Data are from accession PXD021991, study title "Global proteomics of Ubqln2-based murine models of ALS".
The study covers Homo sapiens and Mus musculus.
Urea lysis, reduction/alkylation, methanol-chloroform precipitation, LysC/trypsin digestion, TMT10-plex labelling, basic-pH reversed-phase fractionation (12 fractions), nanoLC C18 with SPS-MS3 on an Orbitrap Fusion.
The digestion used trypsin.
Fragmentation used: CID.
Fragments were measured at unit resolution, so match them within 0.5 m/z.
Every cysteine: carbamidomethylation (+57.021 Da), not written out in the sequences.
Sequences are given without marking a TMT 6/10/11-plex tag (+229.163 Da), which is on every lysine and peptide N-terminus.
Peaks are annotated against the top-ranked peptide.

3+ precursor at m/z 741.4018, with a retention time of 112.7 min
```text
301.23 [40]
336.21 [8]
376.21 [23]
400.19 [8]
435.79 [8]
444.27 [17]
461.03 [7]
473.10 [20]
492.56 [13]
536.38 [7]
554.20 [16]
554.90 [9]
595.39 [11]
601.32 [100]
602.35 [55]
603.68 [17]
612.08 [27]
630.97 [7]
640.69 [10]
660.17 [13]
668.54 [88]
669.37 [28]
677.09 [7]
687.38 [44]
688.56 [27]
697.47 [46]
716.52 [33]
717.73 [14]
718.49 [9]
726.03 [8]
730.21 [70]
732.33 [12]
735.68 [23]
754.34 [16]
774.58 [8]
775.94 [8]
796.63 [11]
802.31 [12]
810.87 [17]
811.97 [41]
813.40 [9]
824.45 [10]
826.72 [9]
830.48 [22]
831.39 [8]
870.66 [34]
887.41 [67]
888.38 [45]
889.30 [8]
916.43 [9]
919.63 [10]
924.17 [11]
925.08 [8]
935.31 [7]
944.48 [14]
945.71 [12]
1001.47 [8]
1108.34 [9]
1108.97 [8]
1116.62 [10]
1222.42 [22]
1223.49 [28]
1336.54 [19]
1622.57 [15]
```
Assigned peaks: b1 301.23, y1 376.21, y6++ or b6++ 444.27, b2 461.03, b8++ 554.20, y3 601.32, b9++ 612.08, y9-H2O++ 630.97, b10++ or y10++ 668.54, b4 687.38, y4 716.52, p-H2O+++ 735.68, b12++ 754.34, b5 774.58, b13-H2O++ 802.31, y5-NH3 813.40, y5 830.48, y5 isotope 831.39, y6 or b6 887.41, a7 916.43, b15++ 924.17, b7 944.48, b9 1222.42
Interpretation: ACLISLGYDIGNDPQK (confidence 99%)
Formula: C92[13C]8H162N22[15N]2O30S
Share of listed intensity explained: 47%
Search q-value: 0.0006
Taxon: Homo sapiens
Neutral mass: 2221.184 Da